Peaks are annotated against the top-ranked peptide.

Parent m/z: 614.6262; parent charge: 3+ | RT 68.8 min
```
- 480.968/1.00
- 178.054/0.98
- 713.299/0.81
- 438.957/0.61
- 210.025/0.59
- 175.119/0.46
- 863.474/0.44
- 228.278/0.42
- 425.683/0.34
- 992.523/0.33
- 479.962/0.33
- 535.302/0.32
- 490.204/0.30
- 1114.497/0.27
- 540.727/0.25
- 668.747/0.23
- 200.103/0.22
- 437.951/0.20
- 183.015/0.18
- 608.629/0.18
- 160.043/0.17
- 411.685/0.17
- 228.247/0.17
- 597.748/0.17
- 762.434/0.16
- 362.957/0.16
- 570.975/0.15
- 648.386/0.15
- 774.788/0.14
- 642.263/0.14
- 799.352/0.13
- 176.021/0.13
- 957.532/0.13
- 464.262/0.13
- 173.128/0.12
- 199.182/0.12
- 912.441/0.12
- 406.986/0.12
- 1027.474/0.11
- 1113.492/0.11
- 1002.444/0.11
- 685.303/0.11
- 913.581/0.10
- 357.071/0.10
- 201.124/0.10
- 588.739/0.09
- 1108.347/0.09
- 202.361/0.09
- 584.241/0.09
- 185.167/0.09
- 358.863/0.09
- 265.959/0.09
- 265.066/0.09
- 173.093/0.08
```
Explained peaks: {"b6+": 713.30, "y1+": 175.12, "y8+": 863.47, "b7++": 425.68, "y9+": 992.52, "y5+": 535.30, "b8++": 490.20, "b9++": 540.73, "precursor-H2O+++": 608.63, "b10++": 597.75, "y7+": 762.43, "y6+": 648.39, "b5+": 642.26, "y4+": 464.26, "a6+": 685.30, "b10-H2O++": 588.74}
Likeliest peptide: M(+15.99)YVYS(-18.01)AHETNIAAFAR
Reliability: favoured, 80%
Measured neutral mass: 1840.857 Da

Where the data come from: The origin of the sample is Temnothorax nylanderi. The study asks how the cestode Anomotaenia brevis changes its ant intermediate host Temnothorax nylanderi, which lives longer and changes behaviour and colour when infected. Haemolymph proteomes of infected ants and uninfected ants were compared to find parasite-secreted proteins and shifts in host proteins. The protease here was trypsin. Note that the data were acquired on Q Exactive HF with HCD fragmentation.